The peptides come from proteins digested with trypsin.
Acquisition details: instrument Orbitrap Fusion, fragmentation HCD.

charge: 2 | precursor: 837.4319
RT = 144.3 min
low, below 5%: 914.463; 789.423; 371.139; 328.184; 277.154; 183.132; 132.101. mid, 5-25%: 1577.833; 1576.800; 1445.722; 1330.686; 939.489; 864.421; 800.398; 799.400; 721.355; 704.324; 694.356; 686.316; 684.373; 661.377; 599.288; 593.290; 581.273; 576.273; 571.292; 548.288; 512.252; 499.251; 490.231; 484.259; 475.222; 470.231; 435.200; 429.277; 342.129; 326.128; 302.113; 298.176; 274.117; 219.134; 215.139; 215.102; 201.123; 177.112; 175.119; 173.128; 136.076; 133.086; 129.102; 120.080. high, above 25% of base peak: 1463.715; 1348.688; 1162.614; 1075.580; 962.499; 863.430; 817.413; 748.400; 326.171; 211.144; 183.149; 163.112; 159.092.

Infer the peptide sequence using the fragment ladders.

A precursor at m/z 837.4319 with charge 2+ means a neutral mass of 1672.849 Da.

The y ions, taken from the C-terminus, build up from water plus a proton (19.018):
y1 175.119: +156.101 = R
y3 435.200: +260.081 = possibly E + M
y4 548.288: +113.088 = L/I
y5 661.377: +113.089 = L/I
y6 748.400: +87.023 = S
y7 863.430: +115.030 = D
y8 962.499: +99.069 = V
y9 1075.580: +113.081 = L/I
y10 1162.614: +87.034 = S
y11 1348.688: +186.074 = W
y12 1463.715: +115.027 = D
y13 1576.800: +113.085 = L/I
Interval from the last y ion to the full peptide (MH+): 97.06 = P

b series (read from the N-terminus; start 1.007, a proton):
b2 211.144: +210.137 = possibly L/I + P
b3 326.171: +115.027 = D
b4 512.252: +186.081 = W
b5 599.288: +87.036 = S

These steps get as far as PLDWSLVDSLL{260.081}R, leaving the gaps open. L = Leu or Ile.

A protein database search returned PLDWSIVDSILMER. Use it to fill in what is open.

The gap of 260.081 is ME, calculated 260.083.
Whole peptide: calculated 1672.849 Da, measured 1672.849.

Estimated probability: 99%
Annotation: 159.092 imm W, 173.128 SI-CO internal, 175.119 y1, 183.149 a2, 201.123 SI internal, 211.144 b2, 215.102 VD internal, 274.117 WS internal, 298.176 a3, 302.113 DW internal, 326.171 b3, 328.184 IVD internal, 435.200 y3, 484.259 a4, 512.252 b4, 548.288 y4, 581.273 b5-H2O, 599.288 b5, 661.377 y5, 694.356 b6-H2O, 748.400 y6, 863.430 y7, 962.499 y8, 1075.580 y9, 1162.614 y10, 1330.686 y11-H2O, 1348.688 y11, 1445.722 y12-H2O, 1463.715 y12, 1576.800 y13